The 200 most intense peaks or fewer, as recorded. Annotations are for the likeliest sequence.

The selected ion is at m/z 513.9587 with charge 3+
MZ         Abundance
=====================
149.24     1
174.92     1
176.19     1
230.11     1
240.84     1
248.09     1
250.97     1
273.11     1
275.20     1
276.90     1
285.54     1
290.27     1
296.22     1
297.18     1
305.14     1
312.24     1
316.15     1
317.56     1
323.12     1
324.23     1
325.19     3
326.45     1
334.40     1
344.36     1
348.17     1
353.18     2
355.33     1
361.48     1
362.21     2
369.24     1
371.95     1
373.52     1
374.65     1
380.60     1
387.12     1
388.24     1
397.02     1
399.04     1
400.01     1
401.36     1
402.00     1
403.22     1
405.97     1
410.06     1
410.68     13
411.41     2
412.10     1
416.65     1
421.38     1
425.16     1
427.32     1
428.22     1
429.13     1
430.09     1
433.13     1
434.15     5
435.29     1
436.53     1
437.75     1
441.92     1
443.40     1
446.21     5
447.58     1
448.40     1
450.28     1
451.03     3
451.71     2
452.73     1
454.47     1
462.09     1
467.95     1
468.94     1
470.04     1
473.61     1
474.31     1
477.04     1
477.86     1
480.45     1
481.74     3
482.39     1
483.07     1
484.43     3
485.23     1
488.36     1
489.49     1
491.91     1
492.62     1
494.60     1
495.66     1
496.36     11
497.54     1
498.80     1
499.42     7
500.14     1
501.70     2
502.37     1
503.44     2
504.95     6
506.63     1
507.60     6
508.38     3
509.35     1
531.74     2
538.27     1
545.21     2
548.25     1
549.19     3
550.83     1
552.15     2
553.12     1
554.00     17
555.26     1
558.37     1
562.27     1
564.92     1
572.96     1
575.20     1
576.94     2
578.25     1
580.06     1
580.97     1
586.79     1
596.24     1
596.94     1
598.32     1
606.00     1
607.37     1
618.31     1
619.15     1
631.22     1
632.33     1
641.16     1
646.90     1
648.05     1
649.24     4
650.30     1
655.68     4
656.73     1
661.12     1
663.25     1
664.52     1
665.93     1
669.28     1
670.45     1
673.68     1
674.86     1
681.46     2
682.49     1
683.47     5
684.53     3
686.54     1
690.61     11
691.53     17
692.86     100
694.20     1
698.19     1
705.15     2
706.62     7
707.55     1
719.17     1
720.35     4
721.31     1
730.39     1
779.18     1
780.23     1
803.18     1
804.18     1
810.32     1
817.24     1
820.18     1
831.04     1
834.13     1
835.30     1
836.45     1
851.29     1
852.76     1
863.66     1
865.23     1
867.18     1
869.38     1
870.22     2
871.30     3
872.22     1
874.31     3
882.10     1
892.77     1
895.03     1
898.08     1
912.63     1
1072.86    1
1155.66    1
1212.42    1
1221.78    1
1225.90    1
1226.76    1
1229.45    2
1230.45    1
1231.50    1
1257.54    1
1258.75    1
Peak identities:
  649.24 y3
  720.35 y4
  496.36 y6(2+)
  554.00 y7(2+)
  434.15 b1
  549.19 b2
  705.15 b3
  353.18 b3(2+)
  410.68 b4(2+)
  446.21 b5(2+)
  874.31 b5-17
  435.29 b1 13C
  650.30 y3 13C
  721.31 y4 13C
Hits:
  [+304.2071]-EDRDAPTK[+304.2071] (confidence 99%)
Mods: a TMTpro tag on the N-terminus and a TMTpro tag on K8; Chemical formula: C53[13C]14H112N14[15N]4O22; Calculated mass: 1538.8550 Da; Error: -0.5 ppm; Intensity explained: 20%; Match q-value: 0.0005; Organism: Homo sapiens; Residues whose order the peaks leave open: P6-K8

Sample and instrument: Organism: Homo sapiens. The study asks how extracellular matrix remodelling in heart failure changes the RNA-binding protein hnRNPC, its localisation to the sarcomeric Z-disk, and alternative splicing. The proteomics part uses hnRNPC immunoprecipitation and TMT-labelled quantitative proteomics. The digesting enzyme was trypsin. Note that the data were acquired on Orbitrap Fusion Lumos with CID fragmentation. Fragments were measured at unit resolution, so match them within 0.5 m/z.